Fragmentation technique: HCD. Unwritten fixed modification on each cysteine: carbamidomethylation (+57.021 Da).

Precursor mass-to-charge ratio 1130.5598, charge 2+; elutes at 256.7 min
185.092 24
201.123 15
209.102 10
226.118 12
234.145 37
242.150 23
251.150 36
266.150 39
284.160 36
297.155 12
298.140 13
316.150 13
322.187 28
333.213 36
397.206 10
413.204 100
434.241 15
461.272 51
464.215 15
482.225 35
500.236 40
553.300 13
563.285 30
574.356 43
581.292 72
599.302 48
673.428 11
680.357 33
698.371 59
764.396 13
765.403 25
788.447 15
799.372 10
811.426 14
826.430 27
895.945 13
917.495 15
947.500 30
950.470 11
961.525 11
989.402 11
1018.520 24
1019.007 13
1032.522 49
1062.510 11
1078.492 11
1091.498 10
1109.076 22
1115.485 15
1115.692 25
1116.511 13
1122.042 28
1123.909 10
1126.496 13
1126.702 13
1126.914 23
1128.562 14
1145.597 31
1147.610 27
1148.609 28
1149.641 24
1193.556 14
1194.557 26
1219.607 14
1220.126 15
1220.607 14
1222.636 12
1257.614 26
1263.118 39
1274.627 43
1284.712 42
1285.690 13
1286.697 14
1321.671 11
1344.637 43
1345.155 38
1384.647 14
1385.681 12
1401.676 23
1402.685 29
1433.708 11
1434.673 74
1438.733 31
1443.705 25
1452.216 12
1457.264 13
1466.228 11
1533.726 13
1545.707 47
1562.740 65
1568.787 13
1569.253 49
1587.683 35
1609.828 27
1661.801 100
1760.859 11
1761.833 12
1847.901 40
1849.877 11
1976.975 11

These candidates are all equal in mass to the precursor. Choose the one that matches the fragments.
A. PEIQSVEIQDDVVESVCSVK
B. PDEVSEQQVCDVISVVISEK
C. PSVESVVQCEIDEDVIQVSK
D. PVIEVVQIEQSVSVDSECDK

C, peptide PSVESVVQCEIDEDVIQVSK. Ion matches (b and y): 1 for A, 0 for B, 22 for C and 0 for D.

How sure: 0.99
Fragment annotation: {"413.204": "b4", "1661.801": "y14", "1434.673": "y12", "581.292": "b6-H2O", "1562.740": "y13", "698.371": "b7", "461.272": "y4", "1032.522": "y9", "599.302": "b6", "1545.707": "y13-NH3", "574.356": "y5", "500.236": "b5", "1847.901": "y16", "266.150": "b3-H2O", "234.145": "y2", "333.213": "y3", "284.160": "b3", "1587.683": "b14", "482.225": "b5-H2O", "680.357": "b7-H2O", "1145.597": "y10", "1122.042": "parent-NH3++", "826.430": "b8", "1257.614": "y11-NH3", "185.092": "b2", "242.150": "int(IQ)", "917.495": "y8", "788.447": "y7", "298.140": "int(SVE-H2O)", "316.150": "int(SVE)", "1760.859": "y15", "673.428": "y6"}